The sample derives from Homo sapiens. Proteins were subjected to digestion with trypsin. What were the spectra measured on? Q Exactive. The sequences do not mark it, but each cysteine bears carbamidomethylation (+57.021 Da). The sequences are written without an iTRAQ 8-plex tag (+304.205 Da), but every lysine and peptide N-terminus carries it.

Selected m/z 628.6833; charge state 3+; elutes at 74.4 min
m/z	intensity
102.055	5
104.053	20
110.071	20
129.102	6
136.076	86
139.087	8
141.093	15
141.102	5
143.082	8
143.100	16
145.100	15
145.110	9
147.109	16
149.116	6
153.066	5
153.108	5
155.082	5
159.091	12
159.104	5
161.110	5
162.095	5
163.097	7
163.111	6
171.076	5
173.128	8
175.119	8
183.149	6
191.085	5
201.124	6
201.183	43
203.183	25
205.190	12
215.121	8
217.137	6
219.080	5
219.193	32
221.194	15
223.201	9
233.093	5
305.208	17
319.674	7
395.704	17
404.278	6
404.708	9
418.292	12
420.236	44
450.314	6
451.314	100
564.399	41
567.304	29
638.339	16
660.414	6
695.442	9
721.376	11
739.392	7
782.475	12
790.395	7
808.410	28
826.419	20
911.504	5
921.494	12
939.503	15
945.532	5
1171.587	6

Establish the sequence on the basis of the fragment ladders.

The precursor is at m/z 628.6833, its charge is 3+, and its neutral mass is 1883.028 Da.

y series, read from the C-terminus, beginning at water plus a proton (19.018):
y1 451.314: +432.296 = K(+304.21)
y2 564.399: +113.085 = L/I
y3 695.442: +131.043 = M
y4 782.475: +87.033 = S
y5 945.532: +163.057 = Y
Difference between MH+ and the last y ion: 938.50 = a stretch of undetermined residues

b-ion ladder, read starting at the N-terminus, from a single proton (1.007):
b1 420.236: +419.229 = perhaps D, after taking off the terminal +304.21
b2 567.304: +147.068 = F
b3 638.339: +71.035 = A
b4 739.392: +101.053 = T
b5 826.419: +87.027 = S
b6 939.503: +113.084 = L/I

These steps get as far as <419.229>FATSLYSMLK, leaving the gaps open. Mass does not tell L from I, so L stands for either.

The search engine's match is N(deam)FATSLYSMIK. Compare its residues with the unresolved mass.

(itraq8)-N(deam) accounts for the 419.229 gap (calc. 419.232).
Its calculated mass is 1883.032 Da, and the precursor gives 1883.028.

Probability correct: 99%
Peak annotations: y(1) at 451.314 | imm. Y at 136.076 | b(1) at 420.236 | y(2) at 564.399 | b(2) at 567.304 | b(5)-H2O at 808.410 | imm. M at 104.053 | b(5) at 826.419 | intact tag at 305.208 | b(3) at 638.339 | b(6) at 939.503 | y(4) at 782.475 | b(6)-H2O at 921.494 | b(4)-H2O at 721.376 | y(3) at 695.442 | int(SL-CO) at 173.128 | b(4) at 739.392 | b(8)-H2O at 1171.587 | int(SL) at 201.124 | int(SM-CO) at 191.085 | int(SM) at 219.080 | y(5) at 945.532 | a(6) at 911.504